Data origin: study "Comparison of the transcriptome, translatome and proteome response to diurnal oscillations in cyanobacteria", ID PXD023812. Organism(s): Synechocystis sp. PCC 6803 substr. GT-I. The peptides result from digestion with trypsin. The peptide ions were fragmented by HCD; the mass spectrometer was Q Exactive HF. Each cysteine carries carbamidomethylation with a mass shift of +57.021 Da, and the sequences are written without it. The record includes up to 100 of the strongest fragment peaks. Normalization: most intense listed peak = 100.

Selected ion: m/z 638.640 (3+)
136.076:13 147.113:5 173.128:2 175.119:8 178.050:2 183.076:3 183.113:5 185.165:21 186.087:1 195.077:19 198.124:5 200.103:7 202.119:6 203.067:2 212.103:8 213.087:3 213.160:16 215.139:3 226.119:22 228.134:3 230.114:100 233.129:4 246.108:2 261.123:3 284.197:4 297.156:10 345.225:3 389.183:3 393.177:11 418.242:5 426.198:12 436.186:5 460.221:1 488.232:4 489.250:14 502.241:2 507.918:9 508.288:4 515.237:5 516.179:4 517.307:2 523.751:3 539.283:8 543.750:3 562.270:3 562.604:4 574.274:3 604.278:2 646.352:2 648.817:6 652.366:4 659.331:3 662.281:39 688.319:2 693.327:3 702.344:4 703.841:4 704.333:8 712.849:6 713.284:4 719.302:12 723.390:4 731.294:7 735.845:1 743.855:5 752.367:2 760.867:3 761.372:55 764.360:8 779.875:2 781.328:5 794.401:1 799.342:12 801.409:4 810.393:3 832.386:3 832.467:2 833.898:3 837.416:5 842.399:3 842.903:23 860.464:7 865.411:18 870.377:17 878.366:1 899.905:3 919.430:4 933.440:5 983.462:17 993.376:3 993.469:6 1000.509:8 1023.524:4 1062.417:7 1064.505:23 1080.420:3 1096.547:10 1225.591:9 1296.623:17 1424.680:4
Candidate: TQYPQAEIIAHPECEK [very high]
PTMs: only the fixed ones | Molecular formula: C83H128N22O28S | Monoisotopic mass: 1912.8989 Da | From protein: Quinolinate synthase (nadA, P74578) | Residues: 198-213 | Taxon: Synechocystis sp. | Residues whose order the peaks leave open: T1-Q2, P12-E13, C14-E15
Ions assigned: immonium Y 136.076, y1+ 147.113, int PQ-CO 198.124, int QA 200.103, a2+ 202.119, b2-H2O+ 212.103, b2-NH3+ 213.087, int PQ 226.119, b2+ 230.114, int YP-CO 233.129, int YP 261.123, int PQA 297.156, int QYP 389.183, b3+ 393.177, int PQAE 426.198, y3+ 436.186, int YPQA 460.221, y13+++ 507.918, int PECE 516.179, int PQAEI 539.283, y14+++ 562.270, y14+++ isotope 562.604, y11++ 648.817, int PQAEII 652.366, y5+ 662.281, y12-H2O++ 703.841, y12-NH3++ 704.333, y12++ 712.849, y13-H2O++ 752.367, y13++ 761.372, y6-H2O+ 781.328, y6+ 799.342, y14-H2O++ 833.898, y14++ 842.903, y7+ 870.377, y8+ 983.462, y9+ 1096.547, y10+ 1225.591, y11+ 1296.623, y12+ 1424.680
Likely also present: LVAQTAM[Oxidation]ELER [z=2] - y1+ 175.119, b2+ 213.160, b3+ 284.197, y5+ 693.327, y6+ 764.360, y7+ 865.411, y8+ 993.469, y9+ 1064.505